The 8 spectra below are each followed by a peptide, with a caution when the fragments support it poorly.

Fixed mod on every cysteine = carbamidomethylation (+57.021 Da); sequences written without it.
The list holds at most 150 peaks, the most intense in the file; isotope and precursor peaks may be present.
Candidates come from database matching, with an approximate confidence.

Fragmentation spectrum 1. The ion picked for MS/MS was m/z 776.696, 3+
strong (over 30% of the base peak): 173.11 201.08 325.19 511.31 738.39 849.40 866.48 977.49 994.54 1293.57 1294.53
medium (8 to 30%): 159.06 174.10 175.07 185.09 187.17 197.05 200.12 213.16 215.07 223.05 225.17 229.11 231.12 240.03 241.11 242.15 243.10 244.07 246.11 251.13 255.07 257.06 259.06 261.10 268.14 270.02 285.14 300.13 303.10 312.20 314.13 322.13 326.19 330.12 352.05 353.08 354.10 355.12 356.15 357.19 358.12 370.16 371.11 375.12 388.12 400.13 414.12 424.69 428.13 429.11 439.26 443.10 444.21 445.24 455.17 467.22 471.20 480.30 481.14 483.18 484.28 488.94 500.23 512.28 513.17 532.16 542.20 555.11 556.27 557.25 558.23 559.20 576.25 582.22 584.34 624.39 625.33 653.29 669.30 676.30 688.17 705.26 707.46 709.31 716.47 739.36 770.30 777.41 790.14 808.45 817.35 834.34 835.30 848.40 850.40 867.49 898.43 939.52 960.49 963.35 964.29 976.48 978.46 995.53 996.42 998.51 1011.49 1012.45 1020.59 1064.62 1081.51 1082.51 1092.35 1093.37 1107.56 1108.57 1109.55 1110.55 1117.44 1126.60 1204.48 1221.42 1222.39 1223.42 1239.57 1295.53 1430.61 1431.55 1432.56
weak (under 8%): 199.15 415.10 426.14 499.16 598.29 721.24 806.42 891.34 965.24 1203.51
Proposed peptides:
1. AAGMNMEEEEELQQNLWGLK[Label:13C(6)15N(2)] (very strong)
PTMs: a heavy SILAC label on K20
Backbone bonds with an ion: 15 of 19
Order not fixed by the main ion series: A1-G3, M4-N5, L19-K20
Fragment matches:
511.31 y4
866.48 y7
325.19 y3
994.54 y8
738.39 y6
977.49 y8-NH3
159.06 imm. W
200.12 b3
995.53 y8 isotope
867.49 y7 isotope
624.39 y5
1107.56 y9
428.13 b5-NH3
978.46 y8-NH3 isotope
512.28 y4 isotope
1221.42 b11
739.36 y6 isotope
1092.35 b10
976.48 y8-H2O
834.34 b8
559.20 b6-NH3
576.25 b6
268.14 y2
251.13 y2-NH3
963.35 b9
1222.39 b11 isotope
705.26 b7
1093.37 b10 isotope
835.30 b8 isotope
445.24 b5
625.33 y5 isotope
1203.51 b11-H2O
806.42 a8

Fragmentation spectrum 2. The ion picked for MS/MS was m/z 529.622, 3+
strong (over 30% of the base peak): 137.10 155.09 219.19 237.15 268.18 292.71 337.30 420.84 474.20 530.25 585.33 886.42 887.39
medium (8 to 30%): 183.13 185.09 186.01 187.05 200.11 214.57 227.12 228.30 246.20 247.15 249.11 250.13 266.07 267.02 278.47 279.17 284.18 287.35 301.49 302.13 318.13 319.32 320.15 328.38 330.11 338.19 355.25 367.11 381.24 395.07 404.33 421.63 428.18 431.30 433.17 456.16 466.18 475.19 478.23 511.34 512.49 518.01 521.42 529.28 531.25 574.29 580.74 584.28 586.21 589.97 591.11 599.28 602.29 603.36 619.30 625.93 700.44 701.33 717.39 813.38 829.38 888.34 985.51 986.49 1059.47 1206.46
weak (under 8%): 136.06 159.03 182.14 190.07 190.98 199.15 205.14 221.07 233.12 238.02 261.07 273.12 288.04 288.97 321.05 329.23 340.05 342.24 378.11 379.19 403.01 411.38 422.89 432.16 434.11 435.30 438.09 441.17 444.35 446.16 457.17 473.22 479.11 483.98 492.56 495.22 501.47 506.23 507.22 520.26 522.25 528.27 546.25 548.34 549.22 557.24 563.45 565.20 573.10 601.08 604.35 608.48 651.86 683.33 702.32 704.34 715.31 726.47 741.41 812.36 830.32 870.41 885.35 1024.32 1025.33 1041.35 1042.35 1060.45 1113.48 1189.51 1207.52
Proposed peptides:
1. K[Label:13C(6)15N(2)]AEHQVGEDGFLLK[Label:13C(6)15N(2)] (very strong)
PTMs: a heavy SILAC label on K1 and a heavy SILAC label on K14
Backbone bonds with an ion: 11 of 13
Order not fixed by the main ion series: K1-E3
Fragment matches:
137.10 y1-H2O
474.20 b4
886.42 y8
155.09 y1
268.18 y2
337.30 b3
585.33 y5
320.15 b3-NH3
700.44 y6
602.29 b5
381.24 y3
985.51 y9
475.19 b4 isotope
586.21 y5 isotope
1059.47 b10
1206.46 b11
829.38 y7
584.28 b5-H2O
574.29 a5
986.49 y9 isotope
625.93 y11 2+
511.34 y4-NH3
1207.52 b11 isotope
557.24 y10 2+
830.32 y7 isotope
1060.45 b10 isotope
1113.48 y10
190.07 b2-H2O

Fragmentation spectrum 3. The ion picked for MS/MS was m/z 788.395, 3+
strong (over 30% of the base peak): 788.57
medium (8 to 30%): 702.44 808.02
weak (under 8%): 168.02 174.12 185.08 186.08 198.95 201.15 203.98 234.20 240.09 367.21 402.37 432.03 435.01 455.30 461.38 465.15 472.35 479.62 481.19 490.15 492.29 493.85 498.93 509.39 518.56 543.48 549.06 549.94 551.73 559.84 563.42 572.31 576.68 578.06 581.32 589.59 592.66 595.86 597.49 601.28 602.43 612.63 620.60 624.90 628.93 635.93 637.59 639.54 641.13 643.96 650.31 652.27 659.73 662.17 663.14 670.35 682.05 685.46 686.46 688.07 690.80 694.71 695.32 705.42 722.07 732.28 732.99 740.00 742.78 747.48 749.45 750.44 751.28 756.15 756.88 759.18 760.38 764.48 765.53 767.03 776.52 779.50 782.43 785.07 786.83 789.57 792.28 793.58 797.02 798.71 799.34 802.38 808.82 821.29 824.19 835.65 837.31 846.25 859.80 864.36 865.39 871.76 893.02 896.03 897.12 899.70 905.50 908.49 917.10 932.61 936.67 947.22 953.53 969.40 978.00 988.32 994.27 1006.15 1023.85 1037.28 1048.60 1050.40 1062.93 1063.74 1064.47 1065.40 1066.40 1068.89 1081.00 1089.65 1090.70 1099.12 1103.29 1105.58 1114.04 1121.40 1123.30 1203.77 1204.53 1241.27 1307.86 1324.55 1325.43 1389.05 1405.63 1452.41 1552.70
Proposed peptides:
1. R[Label:13C(6)15N(4)]LQQQQR[Label:13C(6)15N(4)]PEDAEDGAEGGGK[Label:13C(6)15N(2)]R[Label:13C(6)15N(4)] (very strong)
PTMs: a heavy SILAC label on R1, a heavy SILAC label on R7, a heavy SILAC label on K20 and a heavy SILAC label on R21
Backbone bonds with an ion: 8 of 20
Order not fixed by the main ion series: L2-Q6, P8-D10, A11-E12, G14-E16, G17-K20
Fragment matches:
808.02 b13 2+
782.43 prec-H2O 3+
650.31 b10 2+
749.45 y8
185.08 y1
936.67 b16 2+
1064.47 y11
168.02 y1-NH3
792.28 b6
1081.00 b20-H2O 2+
864.36 y9
492.29 y5
1065.40 y11 isotope
1099.12 y20 2+
732.28 y8-NH3
1405.63 y14

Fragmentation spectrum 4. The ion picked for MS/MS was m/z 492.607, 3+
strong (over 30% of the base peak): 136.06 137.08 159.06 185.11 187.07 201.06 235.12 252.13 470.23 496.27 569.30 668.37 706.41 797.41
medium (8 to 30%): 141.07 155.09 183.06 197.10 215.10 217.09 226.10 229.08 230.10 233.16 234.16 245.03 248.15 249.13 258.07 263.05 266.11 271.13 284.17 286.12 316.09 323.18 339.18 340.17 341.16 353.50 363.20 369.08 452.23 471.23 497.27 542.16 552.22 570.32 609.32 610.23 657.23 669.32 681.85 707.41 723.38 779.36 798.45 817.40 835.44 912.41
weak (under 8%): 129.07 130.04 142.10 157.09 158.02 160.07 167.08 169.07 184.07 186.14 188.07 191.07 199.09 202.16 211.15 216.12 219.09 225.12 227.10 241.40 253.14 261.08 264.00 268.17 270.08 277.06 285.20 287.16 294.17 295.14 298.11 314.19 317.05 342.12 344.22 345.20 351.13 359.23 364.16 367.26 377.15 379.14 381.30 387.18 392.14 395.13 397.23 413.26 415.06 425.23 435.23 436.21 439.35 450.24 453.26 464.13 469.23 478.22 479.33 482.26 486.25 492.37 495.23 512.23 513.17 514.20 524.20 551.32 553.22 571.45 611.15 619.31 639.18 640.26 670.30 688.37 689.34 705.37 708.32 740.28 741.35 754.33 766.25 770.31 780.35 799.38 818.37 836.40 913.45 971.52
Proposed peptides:
1. IDFEK[Label:13C(6)15N(2)]EPLGVNAK[Label:13C(6)15N(2)] (very strong)
PTMs: a heavy SILAC label on K5 and a heavy SILAC label on K13
Backbone bonds with an ion: 11 of 12
Order not fixed by the main ion series: F3-E4
Fragment matches:
569.30 b10 2+
137.08 y1-H2O
706.41 y7
496.27 y5
201.06 a2
707.41 y7 isotope
340.17 y3
229.08 b2
155.09 y1
226.10 y2
323.18 y3-NH3
835.44 y8
609.32 y6
497.27 y5 isotope
681.85 y12 2+
971.52 y9
439.35 y4
836.40 y8 isotope
770.31 b6

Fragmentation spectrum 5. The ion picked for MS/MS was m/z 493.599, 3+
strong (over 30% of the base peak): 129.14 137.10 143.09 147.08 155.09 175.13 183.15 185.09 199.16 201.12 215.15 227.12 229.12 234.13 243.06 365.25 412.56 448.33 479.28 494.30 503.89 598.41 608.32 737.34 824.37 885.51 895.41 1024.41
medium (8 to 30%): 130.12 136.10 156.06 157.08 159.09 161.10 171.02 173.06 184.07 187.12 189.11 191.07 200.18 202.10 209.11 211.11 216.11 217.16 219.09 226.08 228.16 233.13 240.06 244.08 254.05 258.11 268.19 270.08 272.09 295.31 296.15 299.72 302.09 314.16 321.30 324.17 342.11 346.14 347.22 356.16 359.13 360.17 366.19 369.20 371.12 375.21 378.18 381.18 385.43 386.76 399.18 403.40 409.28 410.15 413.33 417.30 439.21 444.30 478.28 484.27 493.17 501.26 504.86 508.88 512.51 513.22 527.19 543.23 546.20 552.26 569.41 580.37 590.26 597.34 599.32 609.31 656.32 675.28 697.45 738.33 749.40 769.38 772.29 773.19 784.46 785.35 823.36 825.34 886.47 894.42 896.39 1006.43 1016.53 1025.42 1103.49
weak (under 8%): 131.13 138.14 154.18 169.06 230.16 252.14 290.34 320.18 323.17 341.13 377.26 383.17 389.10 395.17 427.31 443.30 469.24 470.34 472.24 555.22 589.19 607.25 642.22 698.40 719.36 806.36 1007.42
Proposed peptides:
1. EVLLEASEETGK[Label:13C(6)15N(2)]R[Label:13C(6)15N(4)] (very strong)
PTMs: a heavy SILAC label on K12 and a heavy SILAC label on R13
Backbone bonds with an ion: 12 of 12
Order not fixed by the main ion series: none
Fragment matches:
201.12 a2
895.41 y8
824.37 y7
185.09 y1
608.32 y5
1024.41 y9
479.28 y4
412.56 y7 2+
448.33 y8 2+
737.34 y6
229.12 b2
211.11 b2-H2O
896.39 y8 isotope
1025.42 y9 isotope
825.34 y7 isotope
378.18 y3
360.17 y3-H2O or y6-H2O 2+
369.20 y6 2+
675.28 y12 2+
569.41 y10 2+
324.17 b3-H2O
609.31 y5 isotope
314.16 a3
321.30 y2
590.26 y5-H2O
738.33 y6 isotope
806.36 y7-H2O
719.36 y6-H2O

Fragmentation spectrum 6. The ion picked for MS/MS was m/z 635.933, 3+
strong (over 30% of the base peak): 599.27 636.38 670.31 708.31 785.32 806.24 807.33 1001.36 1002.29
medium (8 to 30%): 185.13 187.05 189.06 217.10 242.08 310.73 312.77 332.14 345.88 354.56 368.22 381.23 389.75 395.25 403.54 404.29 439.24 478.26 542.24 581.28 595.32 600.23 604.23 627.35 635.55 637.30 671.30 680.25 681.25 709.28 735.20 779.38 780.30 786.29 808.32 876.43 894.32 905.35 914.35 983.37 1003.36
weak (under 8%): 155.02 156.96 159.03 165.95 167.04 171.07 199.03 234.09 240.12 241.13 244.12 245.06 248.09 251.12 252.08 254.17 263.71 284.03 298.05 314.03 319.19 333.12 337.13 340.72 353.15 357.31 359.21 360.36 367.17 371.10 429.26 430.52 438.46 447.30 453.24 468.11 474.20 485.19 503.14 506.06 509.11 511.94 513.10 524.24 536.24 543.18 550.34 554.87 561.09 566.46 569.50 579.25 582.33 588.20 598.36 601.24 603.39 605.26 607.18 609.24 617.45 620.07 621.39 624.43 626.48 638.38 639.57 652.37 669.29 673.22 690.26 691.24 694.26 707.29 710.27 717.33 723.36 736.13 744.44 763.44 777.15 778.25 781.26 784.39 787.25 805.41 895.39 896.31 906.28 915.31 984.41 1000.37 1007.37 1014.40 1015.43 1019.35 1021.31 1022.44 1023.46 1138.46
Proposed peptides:
1. S[Phospho]DSR[Label:13C(6)15N(4)]AQAVSEDAGGNEGR[Label:13C(6)15N(4)] (moderate)
2. SDS[Phospho]R[Label:13C(6)15N(4)]AQAVSEDAGGNEGR[Label:13C(6)15N(4)] (very weak)
These differ only in where the modification sits.
Fragment matches for the first candidate:
599.27 y6
1001.36 y10
670.31 y7
807.33 b8-H3PO4
708.31 b7-H3PO4
785.32 y8
806.24 b7
1002.29 y10 isotope
542.24 y5
600.23 y6 isotope
808.32 b8-H3PO4 isotope
786.29 y8 isotope
242.08 y2
671.30 y7 isotope
368.22 b6 2+
354.56 b7-H3PO4 2+
905.35 b8
914.35 y9
709.28 b7-H3PO4 isotope
735.20 b6
185.13 y1
983.37 y10-H2O
403.54 b7 2+
894.32 b9-H3PO4
581.28 y6-H2O
1138.46 b11-H3PO4
906.28 b8 isotope
736.13 b6 isotope
915.31 y9 isotope
371.10 y3
485.19 y4
536.24 b4
607.18 b5
524.24 y5-H2O
895.39 b9-H3PO4 isotope
543.18 y5 isotope

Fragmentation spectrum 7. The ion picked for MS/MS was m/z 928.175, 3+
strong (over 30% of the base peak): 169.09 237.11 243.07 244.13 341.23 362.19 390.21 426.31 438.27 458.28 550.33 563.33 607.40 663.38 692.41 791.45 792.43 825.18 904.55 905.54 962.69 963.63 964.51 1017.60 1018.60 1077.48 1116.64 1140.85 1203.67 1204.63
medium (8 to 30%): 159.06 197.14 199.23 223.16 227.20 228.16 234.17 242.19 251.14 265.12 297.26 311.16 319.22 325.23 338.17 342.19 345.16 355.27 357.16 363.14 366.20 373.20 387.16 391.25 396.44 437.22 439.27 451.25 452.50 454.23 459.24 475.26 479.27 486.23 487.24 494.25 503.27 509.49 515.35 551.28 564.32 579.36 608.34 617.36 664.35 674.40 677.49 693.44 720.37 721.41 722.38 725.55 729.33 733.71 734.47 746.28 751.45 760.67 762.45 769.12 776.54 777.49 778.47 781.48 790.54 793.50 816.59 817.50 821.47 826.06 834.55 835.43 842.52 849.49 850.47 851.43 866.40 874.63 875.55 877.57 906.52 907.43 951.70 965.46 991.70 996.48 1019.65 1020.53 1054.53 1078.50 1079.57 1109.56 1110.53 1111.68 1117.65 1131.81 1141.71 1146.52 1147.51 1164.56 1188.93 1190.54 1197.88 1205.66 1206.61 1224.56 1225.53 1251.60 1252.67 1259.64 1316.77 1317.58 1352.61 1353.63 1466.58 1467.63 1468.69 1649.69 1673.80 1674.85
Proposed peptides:
1. AGNFIGWLHIDGANLSVLLVEHALSK[Label:13C(6)15N(2)] (very strong)
PTMs: a heavy SILAC label on K26
Backbone bonds with an ion: 21 of 25
Order not fixed by the main ion series: A1-N3, G6-W7, S25-K26
Fragment matches:
1017.60 y9
791.45 y7
904.55 y8
243.07 b3
1203.67 y11
390.21 b4
1018.60 y9 isotope
692.41 y6
563.33 y5
1140.85 y21 2+
1204.63 y11 isotope
962.69 y18 2+
1116.64 y10
905.54 y8 isotope
792.43 y7 isotope
426.31 y4
242.19 y2
790.54 b15 2+
1117.65 y10 isotope
564.32 y5 isotope
1352.61 b13
503.27 b5
475.26 a5
996.48 b9
1224.56 b11
509.49 y9 2+
391.25 b4 isotope
693.44 y6 isotope
486.23 b5-NH3
1353.63 b13 isotope
159.06 imm. W
355.27 y3
338.17 y3-NH3
1109.56 b10
1225.53 b11 isotope
746.28 b7
729.33 b7-NH3
1110.53 b10 isotope
1316.77 y12
674.40 y6-H2O
373.20 b4-NH3
751.45 y14 2+

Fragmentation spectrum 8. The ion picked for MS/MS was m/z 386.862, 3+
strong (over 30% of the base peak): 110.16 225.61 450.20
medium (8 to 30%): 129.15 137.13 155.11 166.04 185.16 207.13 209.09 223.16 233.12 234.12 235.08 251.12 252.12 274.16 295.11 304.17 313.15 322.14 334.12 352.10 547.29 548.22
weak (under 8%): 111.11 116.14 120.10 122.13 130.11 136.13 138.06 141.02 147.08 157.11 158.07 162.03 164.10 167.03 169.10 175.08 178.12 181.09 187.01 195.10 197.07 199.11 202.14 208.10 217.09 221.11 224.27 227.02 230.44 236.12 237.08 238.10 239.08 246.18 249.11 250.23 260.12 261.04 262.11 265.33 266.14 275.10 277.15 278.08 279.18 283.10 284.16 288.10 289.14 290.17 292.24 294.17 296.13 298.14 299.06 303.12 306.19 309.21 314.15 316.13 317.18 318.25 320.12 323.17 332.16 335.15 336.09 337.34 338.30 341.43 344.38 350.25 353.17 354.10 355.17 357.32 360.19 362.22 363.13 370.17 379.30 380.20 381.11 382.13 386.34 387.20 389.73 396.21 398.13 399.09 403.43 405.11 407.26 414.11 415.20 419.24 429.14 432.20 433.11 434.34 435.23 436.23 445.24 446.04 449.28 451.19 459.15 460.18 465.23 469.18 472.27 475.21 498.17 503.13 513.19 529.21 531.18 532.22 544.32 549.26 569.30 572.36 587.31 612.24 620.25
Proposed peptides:
1. M[Oxidation]LHVDPHQR[Label:13C(6)15N(4)] (very strong)
PTMs: oxidation on M1 and a heavy SILAC label on R9
Backbone bonds with an ion: 4 of 8
Order not fixed by the main ion series: M1-D5
Fragment matches:
110.16 imm. H
450.20 y3
225.61 y3 2+
274.16 y4 2+
185.16 y1
313.15 y2
547.29 y4
233.12 a2
295.11 y2-H2O
451.19 y3 isotope

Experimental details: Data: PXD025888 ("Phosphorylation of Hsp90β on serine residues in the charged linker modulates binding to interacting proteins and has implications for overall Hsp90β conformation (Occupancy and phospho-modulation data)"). Organism of origin: Homo sapiens. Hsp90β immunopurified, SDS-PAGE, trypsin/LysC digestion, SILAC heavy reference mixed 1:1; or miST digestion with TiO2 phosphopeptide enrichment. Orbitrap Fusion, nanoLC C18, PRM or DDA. Instrument = Orbitrap Fusion. MS2 resolution: low (0.5 m/z tolerance).